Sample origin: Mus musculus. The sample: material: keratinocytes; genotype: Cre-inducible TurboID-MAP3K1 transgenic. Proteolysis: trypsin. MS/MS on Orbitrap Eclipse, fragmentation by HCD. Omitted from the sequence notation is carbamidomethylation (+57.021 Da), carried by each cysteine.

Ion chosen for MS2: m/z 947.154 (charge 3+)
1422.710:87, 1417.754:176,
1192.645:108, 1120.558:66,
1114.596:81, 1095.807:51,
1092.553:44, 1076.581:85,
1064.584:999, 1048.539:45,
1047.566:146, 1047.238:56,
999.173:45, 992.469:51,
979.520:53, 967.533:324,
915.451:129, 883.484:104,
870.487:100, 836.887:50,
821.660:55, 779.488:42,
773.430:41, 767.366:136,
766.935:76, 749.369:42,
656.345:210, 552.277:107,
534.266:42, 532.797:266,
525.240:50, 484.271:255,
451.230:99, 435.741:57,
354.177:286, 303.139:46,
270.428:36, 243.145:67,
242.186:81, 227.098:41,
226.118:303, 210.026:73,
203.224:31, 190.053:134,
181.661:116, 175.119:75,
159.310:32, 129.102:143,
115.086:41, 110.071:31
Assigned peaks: 175.12 y1+, 190.05 b1+, 226.12 int. PQ, 242.19 int. LK, 303.14 b2+, 354.18 int. PQQ, 435.74 y8++, 451.23 int. QPPQ, 484.27 y9++, 532.80 y10++, 552.28 int. PPQQT, 656.35 b5+, 773.43 y7+, 870.49 y8+, 967.53 y9+, 1047.57 y10-NH3+, 1064.58 y10+, 1092.55 y20++, 1192.65 y11+, 1417.75 y13+, 1422.71 b12+
Interpretation: [Acetyl]-M[Oxidation]LKPQPPQQTSQPQQPPPTQQAVAR (90%)
Modified residues: acetylation on the N-terminus and oxidation on M1 | Formula: C122H199N37O39S | Bond coverage: 10 of 24 | Observed mass: 2838.440 Da | Order not shown by the fragments: K3-Q5, P6-Q12, P13-Q14, T19-A24